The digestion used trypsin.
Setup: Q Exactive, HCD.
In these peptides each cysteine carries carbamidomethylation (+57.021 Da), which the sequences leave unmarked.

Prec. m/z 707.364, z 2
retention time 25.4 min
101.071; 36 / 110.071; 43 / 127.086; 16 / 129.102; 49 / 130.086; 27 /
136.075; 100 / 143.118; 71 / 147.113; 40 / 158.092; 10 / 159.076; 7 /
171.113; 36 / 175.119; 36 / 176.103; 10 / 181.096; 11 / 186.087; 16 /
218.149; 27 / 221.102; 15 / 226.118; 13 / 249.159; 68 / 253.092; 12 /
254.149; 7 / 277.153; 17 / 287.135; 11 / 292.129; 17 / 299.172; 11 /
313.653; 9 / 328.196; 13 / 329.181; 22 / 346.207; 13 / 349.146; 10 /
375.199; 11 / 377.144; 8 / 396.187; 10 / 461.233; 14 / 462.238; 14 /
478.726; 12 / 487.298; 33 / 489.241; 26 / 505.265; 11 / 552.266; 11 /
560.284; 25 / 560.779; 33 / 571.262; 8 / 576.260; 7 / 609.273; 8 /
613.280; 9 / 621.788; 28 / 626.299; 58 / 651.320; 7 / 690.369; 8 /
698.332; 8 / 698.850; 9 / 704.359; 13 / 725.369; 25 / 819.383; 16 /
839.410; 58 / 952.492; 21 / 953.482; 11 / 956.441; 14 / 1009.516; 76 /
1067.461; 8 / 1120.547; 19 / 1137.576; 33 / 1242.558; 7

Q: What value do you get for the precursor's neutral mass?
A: 1412.713 Da, which is the difference m/z − 1.00728 multiplied by 2.

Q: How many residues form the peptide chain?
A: It has 12 residues.

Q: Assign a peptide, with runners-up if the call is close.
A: LYQGINVHNAER
Match probability: 99%

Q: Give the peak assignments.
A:
mz,ion
101.071,Q immonium
110.071,H immonium
136.075,Y immonium
143.118,internal GI-CO
158.092,y1-NH3
171.113,internal GI
175.119,y1
186.087,internal QG
249.159,a2
277.153,b2
287.135,y2-NH3
292.129,internal YQ
299.172,internal QGI
375.199,y3
462.238,b4
489.241,y4
505.265,y9 2+
560.284,y10-H2O 2+
560.779,y10-NH3 2+
609.273,y5-NH3
626.299,y5
698.850,prec-NH3 2+
725.369,y6
839.410,y7
952.492,y8
1009.516,y9
1120.547,y10-NH3
1137.576,y10

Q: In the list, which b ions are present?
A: b2 and b4.

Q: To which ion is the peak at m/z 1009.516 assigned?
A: The ion y9 gives the peak at m/z 1009.516; it corresponds to the last 9 residues (GINVHNAER), charge 1+.